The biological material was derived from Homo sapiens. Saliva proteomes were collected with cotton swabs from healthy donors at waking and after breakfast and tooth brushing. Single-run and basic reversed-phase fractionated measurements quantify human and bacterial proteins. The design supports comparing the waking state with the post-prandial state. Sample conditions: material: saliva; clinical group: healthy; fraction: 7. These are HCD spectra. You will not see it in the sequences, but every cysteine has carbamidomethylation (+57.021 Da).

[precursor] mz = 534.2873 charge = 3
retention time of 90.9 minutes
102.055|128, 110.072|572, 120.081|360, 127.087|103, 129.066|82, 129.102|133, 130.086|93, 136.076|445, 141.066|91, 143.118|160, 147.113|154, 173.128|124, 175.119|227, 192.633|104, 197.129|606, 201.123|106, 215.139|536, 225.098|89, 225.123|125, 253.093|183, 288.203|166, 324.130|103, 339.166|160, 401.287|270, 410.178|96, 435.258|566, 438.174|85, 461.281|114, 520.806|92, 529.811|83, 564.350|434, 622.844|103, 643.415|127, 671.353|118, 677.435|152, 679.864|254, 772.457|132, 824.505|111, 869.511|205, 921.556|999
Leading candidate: ELNADHPFIYIIR (confidence 0.99)
Elemental formula: C75H113N19O20
Calculated monoisotopic mass: 1599.8409 Da
Error: -0.5 ppm
Backbone bonds with an ion: 10 of 12
Measured neutral mass: 1599.840 Da
Order not fixed by the main ion series: E1-L2, A4-D5
Fragment annotation:
102.055|128 (a1), 110.072|572 (imm(H)), 120.081|360 (imm(F)), 127.087|103 (?), 129.066|82 (?), 129.102|133 (?), 130.086|93 (?), 136.076|445 (imm(Y)), 141.066|91 (?), 143.118|160 (?), 147.113|154 (?), 173.128|124 (?), 175.119|227 (y1), 192.633|104 (y3-NH3^2), 197.129|606 (?), 201.123|106 (?), 215.139|536 (a2), 225.098|89 (DH-CO internal), 225.123|125 (b2-H2O), 253.093|183 (DH internal), 288.203|166 (y2), 324.130|103 (ADH internal), 339.166|160 (b3-H2O), 401.287|270 (y3), 410.178|96 (?), 435.258|566 (?), 438.174|85 (NADH internal), 461.281|114 (y7^2), 520.806|92 (?), 529.811|83 (y8^2), 564.350|434 (y4), 622.844|103 (y10^2), 643.415|127 (?), 671.353|118 (y11-NH3^2), 677.435|152 (y5), 679.864|254 (y11^2), 772.457|132 (?), 824.505|111 (y6), 869.511|205 (?), 921.556|999 (y7)